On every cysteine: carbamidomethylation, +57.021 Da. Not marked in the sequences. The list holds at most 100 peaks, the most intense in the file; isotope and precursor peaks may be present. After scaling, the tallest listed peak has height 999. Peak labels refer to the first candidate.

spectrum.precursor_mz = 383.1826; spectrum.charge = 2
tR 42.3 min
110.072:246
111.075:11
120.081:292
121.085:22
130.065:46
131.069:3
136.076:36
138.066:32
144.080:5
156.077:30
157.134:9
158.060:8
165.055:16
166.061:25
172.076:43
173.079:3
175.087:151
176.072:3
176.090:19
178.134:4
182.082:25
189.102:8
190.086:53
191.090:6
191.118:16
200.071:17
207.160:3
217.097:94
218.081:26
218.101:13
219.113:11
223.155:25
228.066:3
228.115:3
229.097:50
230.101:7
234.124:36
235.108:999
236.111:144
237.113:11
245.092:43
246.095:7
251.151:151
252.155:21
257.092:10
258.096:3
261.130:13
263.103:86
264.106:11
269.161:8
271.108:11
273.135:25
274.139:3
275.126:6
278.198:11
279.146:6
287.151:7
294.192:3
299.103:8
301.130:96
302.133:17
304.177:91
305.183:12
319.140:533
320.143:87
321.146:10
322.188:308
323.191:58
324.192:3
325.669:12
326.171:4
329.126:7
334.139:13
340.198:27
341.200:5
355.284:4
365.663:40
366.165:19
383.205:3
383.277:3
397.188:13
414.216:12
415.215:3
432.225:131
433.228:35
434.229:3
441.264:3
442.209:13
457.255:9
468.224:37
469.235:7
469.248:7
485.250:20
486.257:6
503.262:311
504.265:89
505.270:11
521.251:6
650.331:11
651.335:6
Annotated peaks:
110.072  Imm-H
111.075  Imm-H iso1
120.081  Imm-F
121.085  Imm-F iso1
136.076  Imm-Y
182.082  y1
191.118  internal-FA-CO
219.113  internal-FA
223.155  internal-LH-CO
235.108  a2
236.111  a2 iso1
237.113  a2 iso2
245.092  b2-H2O
246.095  b2-H2O iso1
251.151  internal-LH
252.155  internal-LH iso1
263.103  b2
264.106  b2 iso1
301.130  y2-H2O
302.133  y2-H2O iso1
319.140  y2
320.143  y2 iso1
321.146  y2 iso2
322.188  internal-ALH
323.191  internal-ALH iso1
324.192  internal-ALH iso2
325.669  y5²⁺
326.171  y5²⁺ iso1
334.139  b3
414.216  y3-H2O
432.225  y3
433.228  y3 iso1
434.229  y3 iso2
485.250  y4-H2O
486.257  y4-H2O iso1
503.262  y4
504.265  y4 iso1
505.270  y4 iso2
650.331  y5
651.335  y5 iso1
Assignment: DFALHY 98%
Precursor mass error: +1.7 ppm; Explained intensity: 78%; Backbone bonds with an ion: 5 of 5; Source protein: Gigaxonin (GAN, Q9H2C0); Organism: Homo sapiens; Order not fixed by the main ion series: none

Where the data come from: Organism(s): Homo sapiens. Fragmentation by HCD.